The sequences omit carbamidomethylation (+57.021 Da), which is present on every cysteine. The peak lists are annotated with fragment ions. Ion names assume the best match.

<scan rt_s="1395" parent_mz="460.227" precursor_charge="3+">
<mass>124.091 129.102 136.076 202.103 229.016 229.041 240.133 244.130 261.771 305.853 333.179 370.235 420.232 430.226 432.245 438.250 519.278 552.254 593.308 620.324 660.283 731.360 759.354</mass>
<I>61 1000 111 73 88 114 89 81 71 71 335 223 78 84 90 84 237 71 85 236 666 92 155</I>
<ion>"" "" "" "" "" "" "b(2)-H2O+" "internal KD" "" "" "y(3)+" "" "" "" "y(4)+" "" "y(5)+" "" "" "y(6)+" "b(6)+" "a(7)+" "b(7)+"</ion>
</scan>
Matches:
#1 KETEGDVTSVKDA	90%
Chemical formula: C56H95N15O25; Theoretical neutral mass: 1377.6624 Da; Bonds covered: 5 of 12; Protein match: T-complex protein 1 subunit theta (CCT8, P50990); Protein positions: 225-237; Species: Homo sapiens; Precursor neutral mass: 1377.659 Da

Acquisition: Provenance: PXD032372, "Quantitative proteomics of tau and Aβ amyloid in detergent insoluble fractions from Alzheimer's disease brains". The sample material stems from Homo sapiens. Conditions of this sample: material: frontal cortex; clinical group: Alzheimer's disease. Protease for the digest: Lys-N. Acquisition: HCD on Orbitrap Eclipse.